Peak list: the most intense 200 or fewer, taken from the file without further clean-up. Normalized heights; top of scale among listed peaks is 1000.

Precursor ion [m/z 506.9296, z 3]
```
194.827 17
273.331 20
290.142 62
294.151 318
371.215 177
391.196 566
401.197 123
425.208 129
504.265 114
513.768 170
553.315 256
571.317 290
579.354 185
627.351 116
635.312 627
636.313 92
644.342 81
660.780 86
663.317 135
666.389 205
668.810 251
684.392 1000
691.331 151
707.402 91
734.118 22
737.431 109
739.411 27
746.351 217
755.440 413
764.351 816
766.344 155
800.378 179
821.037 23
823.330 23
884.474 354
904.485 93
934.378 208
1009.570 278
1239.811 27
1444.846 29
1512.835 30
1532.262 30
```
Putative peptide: KNQISLAEMITDR
Posterior probability: 99%
Modified residues: none
Matched intensity: 63%
Bonds covered: 7 of 12
Organism: Periconia digitata
Observed mass: 1517.767 Da
Peptide ends: one end was not made by the enzyme
Stretches of unproven order: K1-S5, D12-R13
Marked peaks: y2 at 290.142 | y3 at 391.196 | y4 at 504.265 | y5 at 635.312 | y6 at 764.351 | b5 at 571.317 | b6 at 684.392 | b7 at 755.440 | b8 at 884.474 | y6-H2O at 746.351 | b5-H2O at 553.315 | b6-H2O at 666.389 | b7-H2O at 737.431 | internal SLAE at 401.197 | y5 iso1 at 636.313

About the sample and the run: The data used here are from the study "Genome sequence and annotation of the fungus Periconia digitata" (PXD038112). Origin (species): Periconia digitata. Proteomic data were generated to support genome annotation of the fungus Periconia digitata, grown in several liquid media. Mycelium proteins were extracted sequentially with different buffers and analysed by LC-MS/MS. Recorded for this sample: strain: Y3 (CNCM I-4278); material: mycelium. Cleaved with trypsin. Acquisition was done on timsTOF Pro.